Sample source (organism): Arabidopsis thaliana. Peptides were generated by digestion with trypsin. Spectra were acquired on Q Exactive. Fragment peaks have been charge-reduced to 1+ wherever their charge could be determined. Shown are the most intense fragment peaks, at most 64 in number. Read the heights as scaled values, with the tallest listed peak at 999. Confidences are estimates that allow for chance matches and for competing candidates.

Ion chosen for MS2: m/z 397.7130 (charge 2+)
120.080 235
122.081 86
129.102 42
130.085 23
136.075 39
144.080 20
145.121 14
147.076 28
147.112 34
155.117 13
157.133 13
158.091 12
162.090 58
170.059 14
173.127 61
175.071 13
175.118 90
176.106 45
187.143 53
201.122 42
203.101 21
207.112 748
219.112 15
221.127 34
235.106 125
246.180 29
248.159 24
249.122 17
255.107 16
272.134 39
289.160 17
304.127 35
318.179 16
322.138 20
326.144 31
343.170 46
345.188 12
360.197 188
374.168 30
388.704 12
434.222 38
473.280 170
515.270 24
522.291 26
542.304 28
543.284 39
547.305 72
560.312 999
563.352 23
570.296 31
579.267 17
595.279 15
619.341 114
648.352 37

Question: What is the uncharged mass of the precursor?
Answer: By the relation M = (m/z − 1.00728) × 2, M is 793.411 Da.

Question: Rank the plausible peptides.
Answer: SFSLANR
Confidence: 0.99
Other candidates: n/a

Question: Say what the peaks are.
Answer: 120.080 (immonium F) | 158.091 (y1-17) | 173.127 (SL-28 internal) | 175.118 (y1) | 201.122 (SL internal) | 207.112 (a2) | 235.106 (b2) | 272.134 (y2-17) | 289.160 (y2) | 304.127 (b3-18) | 322.138 (b3) | 343.170 (y3-17) | 345.188 (y6-18^2) | 360.197 (y3) | 388.704 (parent-18^2) | 473.280 (y4) | 542.304 (y5-18) | 543.284 (y5-17) | 560.312 (y5)